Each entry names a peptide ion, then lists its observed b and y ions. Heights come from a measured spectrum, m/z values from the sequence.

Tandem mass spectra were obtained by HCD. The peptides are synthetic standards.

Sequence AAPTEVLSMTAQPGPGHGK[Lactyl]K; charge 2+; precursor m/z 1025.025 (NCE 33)
143.0815: 18 b2+,
147.1128: 91 y1+,
240.1343: 18 b3+,
341.1819: 14 b4+,
347.2289: 36 y2+,
404.2504: 66 y3+,
1200.5929: 27 b12+,
1297.6456: 100 b13+

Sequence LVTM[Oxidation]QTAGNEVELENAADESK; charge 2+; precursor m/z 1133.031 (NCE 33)
147.1128: 22 y1+,
213.1598: 34 b2+,
234.1448: 48 y2+,
314.2074: 25 b3+,
363.1874: 33 y3+,
478.2144: 61 y4+,
549.2515: 63 y5+,
620.2886: 54 y6+,
734.3315: 100 y7+,
863.3741: 64 y8+,
976.4582: 60 y9+,
1105.5007: 73 y10+,
1204.5692: 25 y11+,
1504.6761: 64 y14+,
1575.7133: 47 y15+,
1676.7610: 31 y16+

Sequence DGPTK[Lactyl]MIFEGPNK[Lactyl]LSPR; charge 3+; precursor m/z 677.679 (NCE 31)
173.0557: 34 b2+,
175.1190: 99 y1+,
236.6475: 5 y4++,
270.1085: 16 b3+,
272.1717: 75 y2+,
286.1397: 36 b5++,
351.6600: 2 b6++,
359.2037: 100 y3+,
371.1561: 22 b4+,
408.2020: 7 b7++,
442.2534: 9 y7++,
470.7642: 4 y8++,
472.2878: 73 y4+,
571.2722: 27 b5+,
672.4039: 29 y5+,
702.3127: 45 b6+,
780.3741: 5 b13++,
815.3968: 21 b7+,
881.4638: 6 y14++,
883.4996: 14 y7+,
940.5211: 61 y8+,
1069.5636: 30 y9+,
1148.5293: 10 b10+

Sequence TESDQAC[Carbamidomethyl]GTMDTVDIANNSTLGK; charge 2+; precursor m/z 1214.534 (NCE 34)
204.1343: 45 y2+,
231.0975: 56 b2+,
317.2183: 22 y3+,
418.2660: 23 y4+,
433.1565: 26 b4+,
505.2980: 60 y5+,
733.3839: 38 y7+,
804.4210: 100 y8+,
917.5051: 36 y9+,
1032.5320: 34 y10+,
1232.6481: 26 y12+

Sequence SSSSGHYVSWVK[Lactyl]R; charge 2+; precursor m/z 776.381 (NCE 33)
175.0713: 6 b2+,
175.1190: 32 y1+,
375.2350: 10 y2+,
474.3035: 10 y3+,
543.2158: 32 b6+,
573.8063: 19 y8++,
602.3171: 4 y9++,
645.8331: 6 y10++,
660.3828: 15 y4+,
689.3491: 13 y11++,
706.2791: 30 b7+,
732.8651: 6 y12++,
747.4148: 73 y5+,
805.3475: 16 b8+,
846.4832: 83 y6+,
892.3795: 6 b9+,
1009.5466: 100 y7+,
1078.4589: 2 b10+,
1146.6055: 15 y8+,
1177.5272: 3 b11+,
1203.6270: 16 y9+,
1290.6589: 8 y10+,
1377.6909: 4 y11+

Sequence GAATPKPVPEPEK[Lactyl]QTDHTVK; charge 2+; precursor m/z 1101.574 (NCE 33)
129.0659: 3 b2+,
147.1128: 44 y1+,
200.1030: 11 b3+,
301.1506: 3 b4+,
347.2289: 100 y3+,
398.2034: 5 b5+,
623.3511: 12 b7+,
1174.6102: 14 b12+,
1579.7963: 8 y13+,
1855.9185: 10 b17+

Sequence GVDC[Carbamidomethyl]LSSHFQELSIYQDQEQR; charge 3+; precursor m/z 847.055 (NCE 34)
157.0972: 15 b2+,
175.1190: 19 y1+,
272.1241: 9 b3+,
303.1775: 20 y2+,
402.1858: 5 y6++,
432.1548: 3 b4+,
432.2201: 8 y3+,
483.7174: 5 y7++,
545.2388: 4 b5+,
560.2787: 34 y4+,
566.2480: 3 b10++,
630.7693: 7 b11++,
632.2708: 2 b6+,
675.3057: 43 y5+,
687.3113: 2 b12++,
730.8274: 4 b13++,
803.3642: 46 y6+,
856.3618: 9 b8+,
966.4276: 100 y7+,
1003.4302: 11 b9+,
1079.5116: 26 y8+,
1131.4888: 13 b10+,
1134.5211: 2 y18++,
1166.5437: 44 y9+,
1192.0345: 2 y19++,
1260.5314: 23 b11+,
1279.6277: 10 y10+,
1373.6155: 8 b12+,
1408.6703: 6 y11+,
1460.6475: 6 b13+,
1536.7289: 2 y12+,
1573.7316: 3 b14+,
1683.7972: 4 y13+

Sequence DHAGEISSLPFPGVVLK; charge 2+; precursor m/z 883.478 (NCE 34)
147.1128: 18 y1+,
253.0931: 100 b2+,
260.1969: 17 y2+,
324.1302: 42 b3+,
359.2653: 12 y3+,
381.1517: 11 b4+,
458.3337: 2 y4+,
510.1943: 38 b5+,
515.3552: 3 y5+,
612.4079: 56 y6+,
623.2784: 22 b6+,
626.3038: 2 b12++,
710.3104: 10 b7+,
759.4763: 5 y7+,
797.3424: 8 b8+,
856.5291: 48 y8+,
910.4265: 22 b9+,
969.6132: 7 y9+,
1007.4792: 3 b10+,
1056.6451: 7 y10+,
1143.6772: 18 y11+,
1154.5476: 14 b11+,
1256.7612: 9 y12+,
1308.6219: 5 b13+,
1385.8038: 4 y13+,
1407.6903: 5 b14+,
1442.8253: 11 y14+,
1506.7587: 2 b15+,
1513.8624: 9 y15+

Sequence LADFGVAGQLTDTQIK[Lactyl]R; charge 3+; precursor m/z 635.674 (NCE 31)
175.1190: 18 y1+,
185.1284: 9 b2+,
244.6632: 1 y3++,
300.1554: 13 b3+,
308.6925: 1 y4++,
359.2163: 1 y5++,
375.2350: 9 y2+,
416.7298: 3 y6++,
467.2536: 2 y7++,
488.3191: 10 y3+,
504.2453: 2 b5+,
523.7957: 1 y8++,
603.3137: 9 b6+,
616.3357: 1 y10++,
616.3777: 9 y4+,
651.8542: 1 y11++,
674.3508: 4 b7+,
701.3884: 1 y12++,
717.4254: 14 y5+,
731.3723: 2 b8+,
832.4523: 100 y6+,
859.4308: 4 b9+,
933.5000: 22 y7+,
972.5149: 1 b10+,
1046.5841: 6 y8+,
1174.6426: 1 y9+,
1188.5895: 1 b12+,
1231.6641: 2 y10+,
1302.7012: 1 y11+,
1458.7911: 1 y13+

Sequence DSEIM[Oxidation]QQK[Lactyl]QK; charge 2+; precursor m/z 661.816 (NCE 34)
147.1128: 26 y1+,
203.0663: 26 b2+,
275.1714: 20 y2+,
332.1089: 67 b3+,
439.7237: 17 y6++,
445.1929: 15 b4+,
475.2875: 59 y3+,
496.2657: 8 y7++,
592.2283: 6 b5+,
603.3461: 36 y4+,
731.4046: 48 y5+,
848.3455: 2 b7+,
878.4400: 100 y6+,
991.5241: 30 y7+,
1048.4615: 2 b8+,
1120.5667: 7 y8+